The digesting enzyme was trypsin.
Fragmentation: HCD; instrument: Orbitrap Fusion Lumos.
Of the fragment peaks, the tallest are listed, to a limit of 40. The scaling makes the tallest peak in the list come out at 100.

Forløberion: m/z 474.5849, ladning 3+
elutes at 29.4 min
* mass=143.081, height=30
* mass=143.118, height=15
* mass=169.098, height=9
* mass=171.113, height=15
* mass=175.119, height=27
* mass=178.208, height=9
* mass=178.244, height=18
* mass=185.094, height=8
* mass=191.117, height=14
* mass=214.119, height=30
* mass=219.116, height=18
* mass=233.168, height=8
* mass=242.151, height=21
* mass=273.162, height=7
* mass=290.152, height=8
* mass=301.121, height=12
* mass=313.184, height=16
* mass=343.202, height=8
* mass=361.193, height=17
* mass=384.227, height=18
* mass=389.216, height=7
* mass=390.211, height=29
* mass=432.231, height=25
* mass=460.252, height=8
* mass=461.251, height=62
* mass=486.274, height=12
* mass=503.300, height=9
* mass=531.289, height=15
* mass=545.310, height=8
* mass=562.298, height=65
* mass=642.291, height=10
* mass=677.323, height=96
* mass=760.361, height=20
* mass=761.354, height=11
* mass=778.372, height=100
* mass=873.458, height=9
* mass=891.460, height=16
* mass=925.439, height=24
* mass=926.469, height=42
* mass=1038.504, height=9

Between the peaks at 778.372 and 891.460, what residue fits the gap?
Spacing 113.088 -> leucine or isoleucine (L/I), residue mass 113.084.

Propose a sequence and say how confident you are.
AAAVAFITN(deam)TASQR (very high, 99%)

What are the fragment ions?
175.119 y1; 390.211 y3; 461.251 y4; 562.298 y5; 677.323 y6; 778.372 y7; 891.460 y8; 1038.504 y9; 143.081 b2; 214.119 b3; 313.184 b4; 384.227 b5; 531.289 b6; 760.361 y7-H2O; 761.354 y7-NH3; 873.458 y8-H2O; 503.300 a6; 143.118 int AV-CO; 171.113 int AV; 191.117 int AF-CO; 219.116 int AF; 242.151 int AAV; 389.216 int AVAF

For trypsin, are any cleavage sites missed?
It has none.